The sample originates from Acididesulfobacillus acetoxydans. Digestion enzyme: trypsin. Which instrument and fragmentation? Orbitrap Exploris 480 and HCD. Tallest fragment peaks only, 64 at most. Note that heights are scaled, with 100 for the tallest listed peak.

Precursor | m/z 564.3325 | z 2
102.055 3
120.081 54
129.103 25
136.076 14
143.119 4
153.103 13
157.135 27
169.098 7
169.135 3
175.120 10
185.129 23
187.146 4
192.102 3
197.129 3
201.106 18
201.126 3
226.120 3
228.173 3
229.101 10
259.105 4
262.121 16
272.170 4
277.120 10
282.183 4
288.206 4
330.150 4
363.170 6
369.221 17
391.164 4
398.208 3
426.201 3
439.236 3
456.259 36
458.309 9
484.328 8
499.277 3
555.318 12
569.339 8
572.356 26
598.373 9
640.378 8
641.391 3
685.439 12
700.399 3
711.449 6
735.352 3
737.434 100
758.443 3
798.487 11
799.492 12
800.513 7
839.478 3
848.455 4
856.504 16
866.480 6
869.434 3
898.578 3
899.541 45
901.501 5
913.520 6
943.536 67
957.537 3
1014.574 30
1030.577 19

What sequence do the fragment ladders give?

The precursor at m/z 564.3325 with charge 2+ has a neutral mass of 1126.650 Da.

Reading from the C-terminal end, the y series starts at water plus a proton (19.018):
y1 175.120: +156.102 = R
y2 288.206: +113.086 = L/I
y4 458.309: +170.103 = tentatively A + V, or G + L/I, order unknown
y5 572.356: +114.047 = N
y6 685.439: +113.083 = L/I
y8 856.504: +171.065 = tentatively G + N, order unknown
y9 943.536: +87.032 = S
y10 1014.574: +71.038 = A
Subtract the last y ion from the whole peptide (MH+): 113.08 = L/I

These steps get as far as LAS<gap 171.065>LN<gap 170.103>LR, leaving the gaps open. L = Leu or Ile.

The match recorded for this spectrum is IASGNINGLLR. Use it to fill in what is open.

Gap 171.065 -> GN (171.064)
Gap 170.103 -> GL (170.106)
Peptide mass: 1126.646 Da (calculated).

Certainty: secure
Assigned peaks: 157.14 -> a2 | 175.12 -> y1 | 185.13 -> b2 | 259.11 -> SGN internal | 288.21 -> y2 | 426.20 -> b5-17 | 458.31 -> y4 | 499.28 -> y10-17^2 | 572.36 -> y5 | 685.44 -> y6 | 839.48 -> y8-17 | 856.50 -> y8 | 943.54 -> y9 | 1014.57 -> y10
Looks chimeric with: GGFEPALPSPR, charge 2, m/z 564.30; its peaks: 262.12 -> b3 | 391.16 -> b4 | 456.26 -> y4 | 569.34 -> y5 | 640.38 -> y6 | 737.43 -> y7 | 866.48 -> y8